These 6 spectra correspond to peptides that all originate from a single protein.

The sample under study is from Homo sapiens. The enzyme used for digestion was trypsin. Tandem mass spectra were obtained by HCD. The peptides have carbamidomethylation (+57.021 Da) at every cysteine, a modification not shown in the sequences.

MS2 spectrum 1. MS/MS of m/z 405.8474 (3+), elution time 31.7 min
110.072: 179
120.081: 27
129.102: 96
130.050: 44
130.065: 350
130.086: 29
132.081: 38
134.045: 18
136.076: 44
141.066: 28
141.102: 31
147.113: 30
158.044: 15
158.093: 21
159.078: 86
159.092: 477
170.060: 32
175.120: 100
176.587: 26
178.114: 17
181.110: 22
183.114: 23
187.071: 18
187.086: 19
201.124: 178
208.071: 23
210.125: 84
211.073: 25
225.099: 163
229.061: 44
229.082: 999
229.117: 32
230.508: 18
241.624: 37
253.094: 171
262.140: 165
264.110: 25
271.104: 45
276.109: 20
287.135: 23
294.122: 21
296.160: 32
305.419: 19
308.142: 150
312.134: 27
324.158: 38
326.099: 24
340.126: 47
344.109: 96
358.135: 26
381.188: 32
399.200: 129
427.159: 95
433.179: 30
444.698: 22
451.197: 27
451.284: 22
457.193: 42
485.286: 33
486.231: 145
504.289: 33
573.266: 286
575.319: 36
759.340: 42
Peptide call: (+42.01)-DADLWSSHDK
ID confidence: 99%
Ions assigned:
mz,ion
110.072,immonium H
129.102,y1-H2O
130.050,a1
130.086,y1-NH3
147.113,y1
158.044,b1
159.078,int(AD-CO)
159.092,immonium W
187.071,int(AD)
201.124,int(DL-CO)
211.073,b2-H2O
225.099,int(SH)
229.082,b2
229.117,int(DL)
253.094,int(HD)
262.140,y2
287.135,y5 2+
326.099,b3-H2O
340.126,int(SHD)
344.109,b3
381.188,y3-H2O
399.200,y3
427.159,int(SSHD)
457.193,b4
486.231,y4
573.266,y5
759.340,y6

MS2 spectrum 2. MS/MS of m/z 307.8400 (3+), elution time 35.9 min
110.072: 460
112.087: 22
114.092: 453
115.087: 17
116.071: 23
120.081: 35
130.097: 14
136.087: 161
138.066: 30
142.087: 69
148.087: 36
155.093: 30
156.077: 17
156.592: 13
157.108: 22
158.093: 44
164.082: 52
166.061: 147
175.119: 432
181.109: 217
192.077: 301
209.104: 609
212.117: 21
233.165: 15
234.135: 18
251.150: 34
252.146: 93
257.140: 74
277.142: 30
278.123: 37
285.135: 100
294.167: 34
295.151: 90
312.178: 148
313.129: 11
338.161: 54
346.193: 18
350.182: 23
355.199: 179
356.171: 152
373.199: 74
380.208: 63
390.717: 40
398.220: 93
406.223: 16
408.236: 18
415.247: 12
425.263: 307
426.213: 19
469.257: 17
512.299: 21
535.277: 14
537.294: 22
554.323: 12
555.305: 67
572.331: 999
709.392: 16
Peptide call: (+42.01)-VAHFIHR
ID confidence: 99%
Ions assigned:
mz,ion
110.072,immonium H
112.087,immonium R-NH3
114.092,a1
120.081,immonium F
142.087,b1
156.592,y2 2+
157.108,y1-H2O
158.093,y1-NH3
175.119,y1
181.109,int(AH-CO)
209.104,int(AH)
251.150,int(IH)
257.140,int(HF-CO)
285.135,int(HF)
294.167,y2-H2O
295.151,y2-NH3
312.178,y2
350.182,b3
355.199,y5 2+
356.171,int(AHF)
390.717,y6 2+
398.220,int(HFI)
408.236,y3-NH3
425.263,y3
469.257,int(AHFI)
535.277,int(HFIH)
554.323,y4-H2O
555.305,y4-NH3
572.331,y4
709.392,y5

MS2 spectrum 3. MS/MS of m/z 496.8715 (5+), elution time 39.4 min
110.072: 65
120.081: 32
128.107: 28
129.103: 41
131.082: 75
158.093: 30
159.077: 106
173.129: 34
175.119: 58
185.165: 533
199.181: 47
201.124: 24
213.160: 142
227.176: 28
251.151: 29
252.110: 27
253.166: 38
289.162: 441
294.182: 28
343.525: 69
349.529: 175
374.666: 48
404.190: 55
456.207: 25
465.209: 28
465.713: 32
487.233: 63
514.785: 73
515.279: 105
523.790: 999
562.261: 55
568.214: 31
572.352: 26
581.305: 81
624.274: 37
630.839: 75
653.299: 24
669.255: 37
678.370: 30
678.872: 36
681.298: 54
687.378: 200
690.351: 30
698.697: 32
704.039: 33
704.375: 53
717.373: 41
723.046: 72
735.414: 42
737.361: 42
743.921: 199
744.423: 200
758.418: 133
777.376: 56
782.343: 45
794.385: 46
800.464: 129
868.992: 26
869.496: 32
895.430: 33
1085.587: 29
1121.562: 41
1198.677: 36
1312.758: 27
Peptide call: IVTGGSDNHLILVDLRSKGTDGGR
ID confidence: 99%
Ions assigned:
mz,ion
110.072,immonium H
131.082,int(TG-CO)
158.093,y1-NH3
159.077,int(TG)
173.129,int(VT-CO)
175.119,y1
185.165,a2
199.181,int(LI-CO)
201.124,int(VT)
213.160,b2
227.176,int(LI)
251.151,int(HL)
252.110,int(NH)
289.162,y3
349.529,y10 3+
404.190,y4
514.785,y10-H2O 2+
515.279,b6
523.790,y10 2+
562.261,y6
581.305,y11 2+
630.839,y12 2+
678.370,y13-H2O 2+
678.872,y13-NH3 2+
687.378,y13 2+
690.351,y7
704.039,y20 3+
704.375,y20 3+ 13C
723.046,y21 3+
735.414,y14-NH3 2+
743.921,y14 2+
744.423,y14 2+ 13C
800.464,y15 2+
868.992,y16 2+
869.496,y16 2+ 13C

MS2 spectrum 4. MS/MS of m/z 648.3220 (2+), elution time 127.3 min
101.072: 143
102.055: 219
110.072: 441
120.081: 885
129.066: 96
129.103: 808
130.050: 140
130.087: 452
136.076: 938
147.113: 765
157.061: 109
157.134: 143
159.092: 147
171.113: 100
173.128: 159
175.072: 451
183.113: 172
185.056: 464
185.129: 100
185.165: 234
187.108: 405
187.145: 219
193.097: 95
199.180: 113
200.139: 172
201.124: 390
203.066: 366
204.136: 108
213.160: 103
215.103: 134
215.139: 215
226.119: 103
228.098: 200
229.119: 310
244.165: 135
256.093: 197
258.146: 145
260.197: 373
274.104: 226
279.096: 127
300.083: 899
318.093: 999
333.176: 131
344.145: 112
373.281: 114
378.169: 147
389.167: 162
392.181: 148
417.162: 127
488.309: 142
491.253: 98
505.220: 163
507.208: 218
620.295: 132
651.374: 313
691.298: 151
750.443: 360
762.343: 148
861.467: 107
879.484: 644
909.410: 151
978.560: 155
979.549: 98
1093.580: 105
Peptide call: DSDVEVYN(+0.98)IIK
ID confidence: 99%
Ions assigned:
mz,ion
102.055,immonium E
129.103,y1-H2O
130.087,y1-NH3
136.076,immonium Y
147.113,y1
175.072,a2
185.056,b2-H2O
187.108,int(DV-CO)
201.124,int(VE-CO)
203.066,b2
215.103,int(DV)
229.119,int(VE)
260.197,y2
279.096,int(YN(+0.98))
300.083,b3-H2O
318.093,b3
344.145,int(DVE)
373.281,y3
378.169,int(VYN(+0.98))
389.167,a4
392.181,int(EVY)
417.162,b4
488.309,y4
491.253,int(VEVY)
507.208,int(EVYN(+0.98))
651.374,y5
750.443,y6
861.467,y7-H2O
879.484,y7
978.560,y8
1093.580,y9

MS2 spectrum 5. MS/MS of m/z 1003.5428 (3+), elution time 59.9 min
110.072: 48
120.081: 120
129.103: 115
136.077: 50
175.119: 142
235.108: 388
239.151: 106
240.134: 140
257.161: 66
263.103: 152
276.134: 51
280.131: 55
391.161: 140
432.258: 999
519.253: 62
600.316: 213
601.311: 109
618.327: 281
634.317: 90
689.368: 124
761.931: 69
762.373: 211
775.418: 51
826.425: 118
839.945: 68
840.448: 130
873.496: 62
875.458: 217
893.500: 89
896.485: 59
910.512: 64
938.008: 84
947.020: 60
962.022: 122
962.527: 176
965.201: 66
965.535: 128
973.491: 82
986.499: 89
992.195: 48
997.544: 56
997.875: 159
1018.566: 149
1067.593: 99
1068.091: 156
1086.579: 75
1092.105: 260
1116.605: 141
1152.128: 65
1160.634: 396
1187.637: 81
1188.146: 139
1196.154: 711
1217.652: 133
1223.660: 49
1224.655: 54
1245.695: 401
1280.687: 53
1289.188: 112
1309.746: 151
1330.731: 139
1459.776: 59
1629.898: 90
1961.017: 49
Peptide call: DFQKVAHFIHRGIELTLQIQSDTGVR
ID confidence: 99%
Ions assigned:
mz,ion
110.072,immonium H
120.081,immonium F
175.119,y1
235.108,a2
257.161,y2-NH3
263.103,b2
276.134,int(FQ)
391.161,b3
432.258,y4
519.253,b4
600.316,b5-H2O
618.327,b5
634.317,y6
689.368,b6
762.373,y7
775.418,b13 2+
826.425,b7
839.945,b14 2+
840.448,b14 2+ 13C
873.496,y23 3+
875.458,y8
893.500,y16 2+
896.485,b15 2+
938.008,b16-H2O 2+
947.020,b16 2+
962.022,y17 2+
962.527,y17 2+ 13C
965.201,y25 3+
965.535,y25 3+ 13C
973.491,b8
986.499,y9-NH3
997.544,precursor-H2O 3+
997.875,precursor-NH3 3+
1018.566,y18 2+
1067.593,b18 2+
1068.091,b18 2+ 13C
1086.579,b9
1092.105,y19 2+
1116.605,y10
1152.128,y20-NH3 2+
1160.634,y20 2+
1187.637,y21-NH3 2+
1188.146,b20 2+
1196.154,y21 2+
1217.652,y11
1245.695,y22 2+
1280.687,b22-NH3 2+
1289.188,b22 2+
1309.746,y23 2+
1330.731,y12
1459.776,y13
1629.898,y15

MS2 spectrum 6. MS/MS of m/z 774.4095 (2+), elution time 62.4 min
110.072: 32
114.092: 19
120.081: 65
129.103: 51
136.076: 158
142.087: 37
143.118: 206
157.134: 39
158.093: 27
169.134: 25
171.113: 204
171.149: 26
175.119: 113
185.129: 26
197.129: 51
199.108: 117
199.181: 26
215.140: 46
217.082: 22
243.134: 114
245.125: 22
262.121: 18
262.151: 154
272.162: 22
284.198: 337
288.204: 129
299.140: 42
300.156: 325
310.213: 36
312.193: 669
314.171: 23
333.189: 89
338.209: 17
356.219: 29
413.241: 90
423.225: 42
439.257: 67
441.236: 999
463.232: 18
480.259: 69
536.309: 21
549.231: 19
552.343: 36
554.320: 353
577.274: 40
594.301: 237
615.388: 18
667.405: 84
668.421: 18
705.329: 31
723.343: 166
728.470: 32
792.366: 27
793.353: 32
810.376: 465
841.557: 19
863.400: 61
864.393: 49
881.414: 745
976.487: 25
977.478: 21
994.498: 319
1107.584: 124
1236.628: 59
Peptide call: (+42.01)-VGLELIASENFASR
ID confidence: 99%
Ions assigned:
mz,ion
114.092,a1
120.081,immonium F
142.087,b1
157.134,int(IA-CO)
158.093,y1-NH3
171.113,a2
175.119,y1
185.129,int(IA)
199.108,b2
215.140,int(LE-CO)
217.082,int(SE)
243.134,int(LE)
245.125,y2-NH3
262.121,int(NF)
262.151,y2
272.162,int(IAS)
284.198,a3
300.156,int(GLE)
312.193,b3
333.189,y3
338.209,int(LEL-H2O)
356.219,int(LEL)
413.241,a4
423.225,b4-H2O
441.236,b4
463.232,y4-NH3
480.259,y4
536.309,b5-H2O
554.320,b5
577.274,y5-NH3
594.301,y5
667.405,b6
705.329,y6-H2O
723.343,y6
792.366,y7-H2O
793.353,y7-NH3
810.376,y7
863.400,y8-H2O
864.393,y8-NH3
881.414,y8
976.487,y9-H2O
977.478,y9-NH3
994.498,y9
1107.584,y10
1236.628,y11

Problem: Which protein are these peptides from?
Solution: Serine hydroxymethyltransferase, cytosolic (SHMT1, P34896).

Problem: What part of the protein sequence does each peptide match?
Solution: DADLWSSHDK (11-20), DSDVEVYNIIK (28-38), VGLELIASENFASR (46-59), IVTGGSDNHLILVDLRSKGTDGGR (349-372), DFQKVAHFIHRGIELTLQIQSDTGVR (417-442), VAHFIHR (421-427).

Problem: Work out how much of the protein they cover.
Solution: That is 85 of 483 residues, so 18%.